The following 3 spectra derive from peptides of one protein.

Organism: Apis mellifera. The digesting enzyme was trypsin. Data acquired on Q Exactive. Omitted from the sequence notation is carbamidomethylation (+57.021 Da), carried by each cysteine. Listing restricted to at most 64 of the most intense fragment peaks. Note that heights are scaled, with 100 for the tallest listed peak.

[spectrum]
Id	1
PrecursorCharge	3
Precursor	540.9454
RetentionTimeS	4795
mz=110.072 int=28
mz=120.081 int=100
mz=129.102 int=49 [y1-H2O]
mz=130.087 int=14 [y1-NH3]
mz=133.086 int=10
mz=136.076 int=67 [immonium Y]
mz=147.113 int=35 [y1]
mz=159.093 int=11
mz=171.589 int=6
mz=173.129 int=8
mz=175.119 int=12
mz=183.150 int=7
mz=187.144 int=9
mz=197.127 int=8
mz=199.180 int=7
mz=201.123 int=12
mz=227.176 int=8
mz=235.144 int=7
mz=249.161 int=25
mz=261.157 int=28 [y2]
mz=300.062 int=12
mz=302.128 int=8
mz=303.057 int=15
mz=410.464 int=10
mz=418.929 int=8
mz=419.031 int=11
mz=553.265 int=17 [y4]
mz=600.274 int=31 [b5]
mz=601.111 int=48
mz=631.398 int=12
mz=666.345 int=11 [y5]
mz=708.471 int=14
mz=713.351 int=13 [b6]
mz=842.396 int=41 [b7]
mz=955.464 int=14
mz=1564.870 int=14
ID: ANREEIELLYENK [almost certain]

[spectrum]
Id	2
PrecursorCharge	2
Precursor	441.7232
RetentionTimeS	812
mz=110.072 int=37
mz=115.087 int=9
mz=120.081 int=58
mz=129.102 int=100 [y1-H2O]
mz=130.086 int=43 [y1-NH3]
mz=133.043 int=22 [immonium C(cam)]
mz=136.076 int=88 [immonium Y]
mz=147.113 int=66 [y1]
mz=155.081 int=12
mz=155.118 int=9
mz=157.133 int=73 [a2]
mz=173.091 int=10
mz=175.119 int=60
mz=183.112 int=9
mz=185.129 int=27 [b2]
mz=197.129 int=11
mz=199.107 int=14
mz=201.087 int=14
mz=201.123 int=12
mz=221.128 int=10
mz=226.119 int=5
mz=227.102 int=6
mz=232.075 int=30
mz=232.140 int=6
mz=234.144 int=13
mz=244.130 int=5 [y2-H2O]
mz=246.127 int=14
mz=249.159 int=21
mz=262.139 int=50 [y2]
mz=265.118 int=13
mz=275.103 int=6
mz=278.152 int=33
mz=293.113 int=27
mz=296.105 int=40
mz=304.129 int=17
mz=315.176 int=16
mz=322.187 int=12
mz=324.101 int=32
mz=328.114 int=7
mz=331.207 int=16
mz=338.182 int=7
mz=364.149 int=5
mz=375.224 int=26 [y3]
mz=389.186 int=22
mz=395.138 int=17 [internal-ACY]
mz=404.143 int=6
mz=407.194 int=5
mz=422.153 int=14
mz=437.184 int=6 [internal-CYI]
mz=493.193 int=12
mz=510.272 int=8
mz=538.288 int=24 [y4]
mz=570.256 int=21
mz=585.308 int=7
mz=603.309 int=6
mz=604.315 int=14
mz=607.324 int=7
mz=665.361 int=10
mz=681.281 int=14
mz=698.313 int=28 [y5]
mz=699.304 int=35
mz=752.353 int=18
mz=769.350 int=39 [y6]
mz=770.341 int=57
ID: LACYIDK [almost certain]

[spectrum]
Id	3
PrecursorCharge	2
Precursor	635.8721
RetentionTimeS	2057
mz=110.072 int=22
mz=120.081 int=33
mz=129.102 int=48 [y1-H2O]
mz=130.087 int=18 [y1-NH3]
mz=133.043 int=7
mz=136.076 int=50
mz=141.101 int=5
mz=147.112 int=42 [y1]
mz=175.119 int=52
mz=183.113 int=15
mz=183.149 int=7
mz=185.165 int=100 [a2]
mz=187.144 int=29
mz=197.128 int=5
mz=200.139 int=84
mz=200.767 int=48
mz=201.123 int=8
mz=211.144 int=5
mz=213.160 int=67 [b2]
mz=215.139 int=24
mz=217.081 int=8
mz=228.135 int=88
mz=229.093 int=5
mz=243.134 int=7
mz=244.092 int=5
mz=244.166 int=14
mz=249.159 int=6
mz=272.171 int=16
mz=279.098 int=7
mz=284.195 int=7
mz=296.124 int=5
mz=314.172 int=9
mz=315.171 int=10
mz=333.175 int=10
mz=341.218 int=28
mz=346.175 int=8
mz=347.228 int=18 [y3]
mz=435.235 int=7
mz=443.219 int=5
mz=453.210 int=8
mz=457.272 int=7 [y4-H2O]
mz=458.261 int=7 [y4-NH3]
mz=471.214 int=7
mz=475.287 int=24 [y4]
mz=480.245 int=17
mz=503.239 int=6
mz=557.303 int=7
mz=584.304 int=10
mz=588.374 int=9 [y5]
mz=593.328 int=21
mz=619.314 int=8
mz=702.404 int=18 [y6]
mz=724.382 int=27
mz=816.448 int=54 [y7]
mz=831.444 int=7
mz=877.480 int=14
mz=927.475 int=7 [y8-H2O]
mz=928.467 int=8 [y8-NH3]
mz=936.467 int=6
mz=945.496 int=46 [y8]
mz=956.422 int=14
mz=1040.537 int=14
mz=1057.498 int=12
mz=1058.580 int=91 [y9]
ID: IVLENNIQSLK [almost certain]

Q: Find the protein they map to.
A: Lamin-C isoform X1 (LOC413222, A0A7M7IPV2).

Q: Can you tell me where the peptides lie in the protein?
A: LACYIDK (56-62), IVLENNIQSLK (205-215), ANREEIELLYENK (272-284).

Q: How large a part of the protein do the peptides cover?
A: Coverage 5% (31/633 residues).